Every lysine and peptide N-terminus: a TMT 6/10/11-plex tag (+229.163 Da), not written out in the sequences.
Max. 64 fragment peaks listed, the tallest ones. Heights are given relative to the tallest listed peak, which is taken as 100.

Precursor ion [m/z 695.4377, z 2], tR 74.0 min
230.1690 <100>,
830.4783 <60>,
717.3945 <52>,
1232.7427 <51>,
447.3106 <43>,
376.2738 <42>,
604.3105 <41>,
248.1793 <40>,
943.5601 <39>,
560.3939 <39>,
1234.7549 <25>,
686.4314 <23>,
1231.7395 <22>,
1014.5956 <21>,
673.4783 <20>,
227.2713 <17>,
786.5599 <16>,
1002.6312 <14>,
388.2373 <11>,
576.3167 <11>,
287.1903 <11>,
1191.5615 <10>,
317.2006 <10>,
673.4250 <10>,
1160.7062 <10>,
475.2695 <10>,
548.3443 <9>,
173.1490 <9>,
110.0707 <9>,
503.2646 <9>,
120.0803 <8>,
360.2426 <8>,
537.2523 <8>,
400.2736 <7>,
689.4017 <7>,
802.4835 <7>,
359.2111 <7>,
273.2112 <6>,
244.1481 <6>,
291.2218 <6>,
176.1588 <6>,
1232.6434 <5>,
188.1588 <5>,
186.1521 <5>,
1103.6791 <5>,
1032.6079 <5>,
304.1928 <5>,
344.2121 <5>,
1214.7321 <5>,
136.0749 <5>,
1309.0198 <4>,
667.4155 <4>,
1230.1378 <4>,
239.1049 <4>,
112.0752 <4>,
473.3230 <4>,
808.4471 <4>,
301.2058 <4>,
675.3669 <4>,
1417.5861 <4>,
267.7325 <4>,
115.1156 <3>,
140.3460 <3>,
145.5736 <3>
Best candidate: GTSELLLAK, 99%
Molecular formula: C57[13C]8H114N12[15N]2O18 | Calculated mass: 1388.8645 Da | Mass error: -2.6 ppm | Bonds covered: 8 of 8 | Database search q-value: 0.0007 | Order not shown by the fragments: none
What each peak is:
376.27,y1
447.31,y2
560.39,y3
673.48,y4
786.56,y5
1002.63,y7
1103.68,y8
287.19,b1
388.24,b2
475.27,b3
604.31,b4
717.39,b5
830.48,b6
943.56,b7
1014.60,b8
360.24,a2
576.32,a4
689.40,a5
802.48,a6
686.43,prec-H2O^2
230.17,intact tag

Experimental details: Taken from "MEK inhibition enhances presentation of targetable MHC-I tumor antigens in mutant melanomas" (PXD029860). Organism: Homo sapiens. Sample conditions: strain: SK-MEL-28; material: melanoma cells. Enzyme: trypsin. Which instrument and fragmentation? Orbitrap Exploris 480 and HCD.